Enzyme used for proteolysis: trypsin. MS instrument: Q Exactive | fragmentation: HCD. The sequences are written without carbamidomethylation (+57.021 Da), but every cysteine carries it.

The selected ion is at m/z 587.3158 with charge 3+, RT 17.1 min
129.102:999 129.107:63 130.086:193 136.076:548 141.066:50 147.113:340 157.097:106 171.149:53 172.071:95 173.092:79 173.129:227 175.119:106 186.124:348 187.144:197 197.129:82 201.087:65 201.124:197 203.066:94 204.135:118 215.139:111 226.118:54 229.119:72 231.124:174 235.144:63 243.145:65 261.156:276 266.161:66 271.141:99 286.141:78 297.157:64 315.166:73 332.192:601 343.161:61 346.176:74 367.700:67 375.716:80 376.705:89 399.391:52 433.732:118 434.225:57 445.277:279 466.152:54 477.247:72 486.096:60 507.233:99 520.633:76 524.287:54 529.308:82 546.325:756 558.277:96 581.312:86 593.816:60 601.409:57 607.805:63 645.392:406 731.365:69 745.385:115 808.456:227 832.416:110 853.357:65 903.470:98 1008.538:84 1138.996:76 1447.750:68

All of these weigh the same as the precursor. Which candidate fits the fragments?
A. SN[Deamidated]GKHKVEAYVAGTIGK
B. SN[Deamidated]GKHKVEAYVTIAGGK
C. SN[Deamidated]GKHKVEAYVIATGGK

B, peptide SN[Deamidated]GKHKVEAYVTIAGGK. How many b and y ions does each candidate match? 10 for A, 13 for B and 11 for C.

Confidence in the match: firm
Explained peaks:
ion	m/z
y1+	147.113
y2+	204.135
y3+	261.156
y4+	332.192
y5+	445.277
y6+	546.325
y7+	645.392
y8+	808.456
y10+	1008.538
b2+	203.066
b7++	376.705
b10++	558.277
b11++	607.805
y1-H2O+	129.102
y1-NH3+	130.086
y2-H2O+	186.124
y3-H2O+	243.145
y4-NH3+	315.166
b5-H2O+	507.233
b7-H2O++	367.700
parent-H2O+++	581.312
internal-EA-CO	173.092
internal-VT-CO	173.129
internal-TI-CO	187.144
internal-TI-H2O	197.129
internal-EA	201.087
internal-VT	201.124
internal-TI	215.139
internal-VE	229.119
internal-KH	266.161
immonium Y	136.076